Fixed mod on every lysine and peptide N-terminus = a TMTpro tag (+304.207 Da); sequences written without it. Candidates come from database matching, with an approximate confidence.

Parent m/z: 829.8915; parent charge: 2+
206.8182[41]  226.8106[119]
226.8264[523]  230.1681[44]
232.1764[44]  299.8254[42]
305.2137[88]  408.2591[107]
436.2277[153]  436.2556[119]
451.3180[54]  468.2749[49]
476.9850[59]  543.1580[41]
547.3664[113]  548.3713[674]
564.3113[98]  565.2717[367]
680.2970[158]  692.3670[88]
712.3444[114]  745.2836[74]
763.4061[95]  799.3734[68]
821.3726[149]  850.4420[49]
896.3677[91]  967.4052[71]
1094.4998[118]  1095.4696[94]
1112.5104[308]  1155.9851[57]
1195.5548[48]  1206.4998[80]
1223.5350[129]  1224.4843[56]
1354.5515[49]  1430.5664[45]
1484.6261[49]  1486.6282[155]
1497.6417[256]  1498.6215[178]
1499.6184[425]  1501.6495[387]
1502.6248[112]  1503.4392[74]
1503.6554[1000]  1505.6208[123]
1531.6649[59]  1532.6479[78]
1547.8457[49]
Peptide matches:
1) MQQASEDEFNR, probability 0.99
Mods: only the fixed ones
Cleavages seen: 8 of 10
Precursor neutral mass: 1657.768 Da
Peak identities:
206.8182[41] [unassigned]  226.8106[119] [unassigned]
226.8264[523] [unassigned]  230.1681[44] [unassigned]
232.1764[44] [unassigned]  299.8254[42] [unassigned]
305.2137[88] [cleaved tag]  408.2591[107] [a_1]
436.2277[153] [y_3]  436.2556[119] [b_1]
451.3180[54] [unassigned]  468.2749[49] [unassigned]
476.9850[59] [unassigned]  543.1580[41] [unassigned]
547.3664[113] [unassigned]  548.3713[674] [unassigned]
564.3113[98] [b_2]  565.2717[367] [y_4]
680.2970[158] [y_5]  692.3670[88] [b_3]
712.3444[114] [unassigned]  745.2836[74] [unassigned]
763.4061[95] [b_4]  799.3734[68] [unassigned]
821.3726[149] [parent-NH3++]  850.4420[49] [b_5]
896.3677[91] [y_7]  967.4052[71] [y_8]
1094.4998[118] [b_7]  1095.4696[94] [y_9]
1112.5104[308] [unassigned]  1155.9851[57] [unassigned]
1195.5548[48] [a_8]  1206.4998[80] [y_10-NH3]
1223.5350[129] [b_8]  1224.4843[56] [unassigned]
1354.5515[49] [unassigned]  1430.5664[45] [unassigned]
1484.6261[49] [unassigned]  1486.6282[155] [unassigned]
1497.6417[256] [unassigned]  1498.6215[178] [unassigned]
1499.6184[425] [unassigned]  1501.6495[387] [unassigned]
1502.6248[112] [unassigned]  1503.4392[74] [unassigned]
1503.6554[1000] [unassigned]  1505.6208[123] [unassigned]
1531.6649[59] [unassigned]  1532.6479[78] [unassigned]
1547.8457[49] [unassigned]

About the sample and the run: enzyme=trypsin. The data come from Orbitrap Fusion Lumos.